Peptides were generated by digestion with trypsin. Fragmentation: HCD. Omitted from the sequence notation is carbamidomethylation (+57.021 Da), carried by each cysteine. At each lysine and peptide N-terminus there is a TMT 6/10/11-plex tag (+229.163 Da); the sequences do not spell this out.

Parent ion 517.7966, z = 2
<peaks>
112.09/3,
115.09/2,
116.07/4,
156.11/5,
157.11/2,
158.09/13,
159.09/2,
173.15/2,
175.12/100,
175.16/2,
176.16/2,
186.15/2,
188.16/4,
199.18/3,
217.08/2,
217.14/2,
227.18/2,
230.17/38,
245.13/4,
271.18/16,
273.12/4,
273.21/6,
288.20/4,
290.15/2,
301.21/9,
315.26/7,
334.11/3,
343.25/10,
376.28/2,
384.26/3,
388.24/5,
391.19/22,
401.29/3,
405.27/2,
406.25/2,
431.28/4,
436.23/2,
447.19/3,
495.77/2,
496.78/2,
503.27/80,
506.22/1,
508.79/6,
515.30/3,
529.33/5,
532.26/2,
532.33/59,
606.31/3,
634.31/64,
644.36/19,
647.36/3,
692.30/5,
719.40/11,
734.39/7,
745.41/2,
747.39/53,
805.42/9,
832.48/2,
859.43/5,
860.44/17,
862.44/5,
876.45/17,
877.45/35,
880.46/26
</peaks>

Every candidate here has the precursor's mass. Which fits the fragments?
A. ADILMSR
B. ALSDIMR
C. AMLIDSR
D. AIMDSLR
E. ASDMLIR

E; ASDMLIR. The matched b and y ions number 3 for A, 3 for B, 3 for C, 5 for D and 11 for E.

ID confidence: 99%
Peak labels:
112.09 → imm R-NH3
157.11 → y1-H2O
158.09 → y1-NH3
175.12 → y1
199.18 → internal LI-CO
217.14 → internal ML-CO
227.18 → internal LI
230.17 → whole tag
245.13 → internal ML
271.18 → y2-NH3
273.21 → a1
288.20 → y2
301.21 → b1
334.11 → internal SDM
384.26 → y3-NH3
388.24 → b2
401.29 → y3
447.19 → internal SDML
503.27 → b3
508.79 → precursor-H2O++
515.30 → y4-NH3
532.33 → y4
606.31 → a4
634.31 → b4
647.36 → y5
719.40 → a5
734.39 → y6
747.39 → b5